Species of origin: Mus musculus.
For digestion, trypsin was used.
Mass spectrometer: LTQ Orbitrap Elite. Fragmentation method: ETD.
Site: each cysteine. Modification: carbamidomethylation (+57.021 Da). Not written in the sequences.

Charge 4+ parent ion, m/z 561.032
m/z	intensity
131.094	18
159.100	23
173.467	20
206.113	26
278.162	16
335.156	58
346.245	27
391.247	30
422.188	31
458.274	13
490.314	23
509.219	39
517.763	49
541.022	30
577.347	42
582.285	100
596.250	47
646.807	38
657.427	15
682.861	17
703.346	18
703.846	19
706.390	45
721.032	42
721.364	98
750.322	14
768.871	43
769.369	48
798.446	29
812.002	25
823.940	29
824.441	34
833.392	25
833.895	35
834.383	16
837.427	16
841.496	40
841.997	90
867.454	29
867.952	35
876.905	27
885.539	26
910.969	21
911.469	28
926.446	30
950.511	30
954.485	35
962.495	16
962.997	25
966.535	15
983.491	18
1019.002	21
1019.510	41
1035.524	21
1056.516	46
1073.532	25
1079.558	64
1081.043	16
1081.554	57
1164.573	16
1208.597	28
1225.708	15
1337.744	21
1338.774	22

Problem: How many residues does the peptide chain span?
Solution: A total of 20 residues.

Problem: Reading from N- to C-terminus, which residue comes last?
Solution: Lysine [K].

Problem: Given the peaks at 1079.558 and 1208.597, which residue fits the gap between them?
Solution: Observed difference: 129.039. Matching residue: glutamate (E). Residue mass: 129.043.

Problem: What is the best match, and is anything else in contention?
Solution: STESSSGPKREEIMESVLFK
Confidence: high, 99%

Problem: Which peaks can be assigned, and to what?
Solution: 966.535 is y8, 131.094 is z1, 278.162 is z2, 391.247 is z3, 490.314 is z4, 577.347 is z5, 706.390 is z6, 837.427 is z7, 950.511 is z8, 1079.558 is z9, 1208.597 is z10, 823.940 is z14^2, 867.454 is z15^2, 910.969 is z16^2, 954.485 is z17^2, 1019.002 is z18^2, 206.113 is c2, 335.156 is c3, 422.188 is c4, 509.219 is c5, 596.250 is c6, 750.322 is c8, 517.763 is c10^2, 582.285 is c11^2, 646.807 is c12^2, 703.346 is c13^2, 768.871 is c14^2, 833.392 is c15^2, 876.905 is c16^2, 926.446 is c17^2, 1056.516 is c19^2, 703.846 is c13^2 13C, 769.369 is c14^2 13C, 824.441 is z14^2 13C, 833.895 is c15^2 13C, 867.952 is z15^2 13C, 911.469 is z16^2 13C, 1019.510 is z18^2 13C

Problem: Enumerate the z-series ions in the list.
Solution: z1, z2, z3, z4, z5, z6, z7, z8, z9, z10, z14, z15, z16, z17 and z18.

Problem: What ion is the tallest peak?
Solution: m/z 582.285 is assigned as c11^2, that is, the first 11 residues (STESSSGPKRE), charge 2+.

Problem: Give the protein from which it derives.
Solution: Ataxin-2 (Atxn2, O70305), residues 282 to 301.

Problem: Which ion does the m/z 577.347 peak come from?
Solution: The m/z 577.347 peak is z5, meaning the last 5 residues (SVLFK), charge 1+.